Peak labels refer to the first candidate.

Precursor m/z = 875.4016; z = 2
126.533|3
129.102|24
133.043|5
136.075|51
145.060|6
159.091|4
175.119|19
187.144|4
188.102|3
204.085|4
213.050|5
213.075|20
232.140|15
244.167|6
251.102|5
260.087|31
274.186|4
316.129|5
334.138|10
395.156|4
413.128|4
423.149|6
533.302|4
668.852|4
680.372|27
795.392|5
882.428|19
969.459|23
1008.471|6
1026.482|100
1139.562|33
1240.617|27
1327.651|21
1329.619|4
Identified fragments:
* 175.119 = y1
* 232.140 = y2
* 533.302 = y5
* 680.372 = y6
* 795.392 = y7
* 882.428 = y8
* 969.459 = y9
* 1026.482 = y10
* 1139.562 = y11
* 1240.617 = y12
* 1327.651 = y13
* 145.060 = b2
* 260.087 = b3
* 423.149 = b4
* 1008.471 = y10-H2O
* 395.156 = a4
* 251.102 = internal YS
* 136.075 = imm Y
Peptide candidates:
* SGDYSTLGSSDFSTLGR: 0.99
Modifications: none
Chemical formula: C73H112N20O30
Explained intensity: 79%
Bonds covered: 13 of 16
From protein: Ankyrin (DPMN_032706, A0A9D4RKC4)
Neutral mass: 1748.789 Da

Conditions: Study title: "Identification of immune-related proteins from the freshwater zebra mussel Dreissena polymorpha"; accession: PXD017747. The sample material stems from Dreissena polymorpha. Protease used: trypsin. Measurements were performed with Q Exactive HF as the instrument.